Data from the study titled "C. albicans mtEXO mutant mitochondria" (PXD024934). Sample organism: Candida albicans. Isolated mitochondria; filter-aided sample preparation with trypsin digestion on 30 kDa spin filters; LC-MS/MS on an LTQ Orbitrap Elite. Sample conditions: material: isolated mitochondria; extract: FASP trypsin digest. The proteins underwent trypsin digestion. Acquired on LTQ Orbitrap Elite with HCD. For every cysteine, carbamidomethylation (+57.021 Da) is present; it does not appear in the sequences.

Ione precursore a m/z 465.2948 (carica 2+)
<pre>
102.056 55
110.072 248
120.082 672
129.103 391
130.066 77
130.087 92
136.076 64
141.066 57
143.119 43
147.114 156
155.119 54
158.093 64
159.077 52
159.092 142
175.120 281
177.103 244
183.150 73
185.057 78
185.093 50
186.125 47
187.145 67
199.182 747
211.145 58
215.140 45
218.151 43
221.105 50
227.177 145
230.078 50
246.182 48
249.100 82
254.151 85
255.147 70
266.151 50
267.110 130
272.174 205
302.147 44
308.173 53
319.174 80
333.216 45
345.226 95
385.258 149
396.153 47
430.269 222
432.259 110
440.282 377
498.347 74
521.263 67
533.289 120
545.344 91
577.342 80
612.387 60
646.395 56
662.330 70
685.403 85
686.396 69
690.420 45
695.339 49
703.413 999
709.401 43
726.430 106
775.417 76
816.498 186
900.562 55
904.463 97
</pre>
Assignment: IIGTLLGSR
Confidence: firm, 99%
Elemental formula: C41H76N12O12 | Monoisotopic mass: 928.5706 Da | Precursor error: +4.8 ppm | Protein: JAB1/MPN/MOV34 metalloenzyme domain-containing protein (CAALFM_C502660CA, Q5AG96) | Taxon: Candida albicans
Fragment annotation: 158.09 [y1-NH3+] | 175.12 [y1+] | 199.18 [a2+] | 227.18 [b2+] | 302.15 [y3-NH3+] | 319.17 [y3+] | 432.26 [y4+] | 545.34 [y5+] | 646.40 [y6+] | 685.40 [y7-H2O+] | 703.41 [y7+] | 816.50 [y8+]